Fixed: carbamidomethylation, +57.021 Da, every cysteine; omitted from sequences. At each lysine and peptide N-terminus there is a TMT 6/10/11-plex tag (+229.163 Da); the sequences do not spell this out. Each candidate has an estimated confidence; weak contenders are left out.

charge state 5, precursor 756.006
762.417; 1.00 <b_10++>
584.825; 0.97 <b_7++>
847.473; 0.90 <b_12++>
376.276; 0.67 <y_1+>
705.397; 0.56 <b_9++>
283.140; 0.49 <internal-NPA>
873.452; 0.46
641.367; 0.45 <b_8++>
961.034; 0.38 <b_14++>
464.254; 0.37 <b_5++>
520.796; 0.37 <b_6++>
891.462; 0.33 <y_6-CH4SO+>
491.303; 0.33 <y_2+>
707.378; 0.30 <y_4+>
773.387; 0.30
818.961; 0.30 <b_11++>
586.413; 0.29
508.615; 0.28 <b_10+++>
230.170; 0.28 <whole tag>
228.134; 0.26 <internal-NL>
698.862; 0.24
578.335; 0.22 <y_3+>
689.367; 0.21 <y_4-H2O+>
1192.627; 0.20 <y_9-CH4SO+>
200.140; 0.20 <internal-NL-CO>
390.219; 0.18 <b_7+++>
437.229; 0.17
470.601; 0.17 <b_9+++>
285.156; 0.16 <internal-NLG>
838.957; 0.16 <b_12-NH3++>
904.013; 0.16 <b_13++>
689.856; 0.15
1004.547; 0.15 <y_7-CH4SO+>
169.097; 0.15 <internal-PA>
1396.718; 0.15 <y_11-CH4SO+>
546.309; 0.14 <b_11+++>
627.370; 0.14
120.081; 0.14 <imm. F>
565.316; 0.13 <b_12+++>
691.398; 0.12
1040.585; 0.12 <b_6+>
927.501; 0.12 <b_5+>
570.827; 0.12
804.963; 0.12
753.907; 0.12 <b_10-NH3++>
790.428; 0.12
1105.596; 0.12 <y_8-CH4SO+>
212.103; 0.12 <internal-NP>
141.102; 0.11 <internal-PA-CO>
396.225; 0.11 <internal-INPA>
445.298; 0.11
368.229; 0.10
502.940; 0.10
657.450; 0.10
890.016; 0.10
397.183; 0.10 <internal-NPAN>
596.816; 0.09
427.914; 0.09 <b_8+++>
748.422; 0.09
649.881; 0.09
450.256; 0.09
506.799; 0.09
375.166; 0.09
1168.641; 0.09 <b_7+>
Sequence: RFQEHLQLQNLGINPANIGFSTLTM(ox)ESDK (80%) / RFQEHLQLQNLGINP(ox)ANIGFSTLTMESDK (10%)
Protein: Clathrin heavy chain 1 (CLTC, Q00610) | Position in protein: 8-36

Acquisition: Material from Homo sapiens was analysed. Digestion: trypsin. Tandem mass spectra were obtained on Q Exactive by means of HCD fragmentation.